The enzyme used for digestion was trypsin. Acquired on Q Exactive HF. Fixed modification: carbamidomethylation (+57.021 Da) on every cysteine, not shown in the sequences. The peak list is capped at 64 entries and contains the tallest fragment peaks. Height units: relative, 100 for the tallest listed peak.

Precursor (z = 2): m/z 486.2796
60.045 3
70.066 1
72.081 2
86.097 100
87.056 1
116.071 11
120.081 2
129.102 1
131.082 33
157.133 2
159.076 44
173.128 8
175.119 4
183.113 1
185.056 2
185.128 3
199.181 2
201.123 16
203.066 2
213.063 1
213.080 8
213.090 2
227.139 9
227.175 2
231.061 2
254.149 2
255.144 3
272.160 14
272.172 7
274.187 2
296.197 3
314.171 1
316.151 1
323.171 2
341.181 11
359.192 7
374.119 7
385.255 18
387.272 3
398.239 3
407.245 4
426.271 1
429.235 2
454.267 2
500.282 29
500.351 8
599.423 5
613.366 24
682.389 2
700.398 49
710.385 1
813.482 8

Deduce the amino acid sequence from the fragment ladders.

A precursor at m/z 486.2796 with charge 2+ means a neutral mass of 970.545 Da.

y series, reading in from the C-terminus, initial value water plus a proton (19.018):
y1 175.119: +156.101 = R
y2 272.172: +97.053 = P
y3 385.255: +113.083 = L/I
y4 500.282: +115.027 = D
y5 613.366: +113.084 = L/I
y7 813.482: +200.116 = a gap, perhaps L/I + S, or T + V
From the final y ion to the full peptide (MH+): 158.07 = a gap, perhaps A + S, or G + T

b series read N-terminus first; origin at a proton (1.007):
b2 159.076: +158.069 = a gap, perhaps A + S, or G + T
b3 272.160: +113.084 = L/I
b4 359.192: +87.032 = S

The steps fix <gap 158.069>LSLDLPR, where a mass stands for residues that they leave open. L stands for leucine or isoleucine, which have the same mass.

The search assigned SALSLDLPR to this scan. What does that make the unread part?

- SA: calculated 158.069, observed 158.069
Its calculated mass is 970.545 Da, and the precursor gives 970.545.

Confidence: 99%
Identified fragments:
- a1, 60.05
- P immonium, 70.07
- L/I immonium, 86.10
- a2, 131.08
- internal AL-28, 157.13
- b2, 159.08
- internal LS-28, 173.13
- y1, 175.12
- internal LS-18, 183.11
- internal AL, 185.13
- internal LS, 201.12
- b3-18, 254.15
- y2-17, 255.14
- b3, 272.16
- y2, 272.17
- internal SLD, 316.15
- b4-18, 341.18
- b4, 359.19
- y3, 385.26
- y7-18^2+, 398.24
- y7^2+, 407.25
- internal LSLD, 429.24
- b5-18, 454.27
- y4, 500.28
- y5, 613.37
- y7, 813.48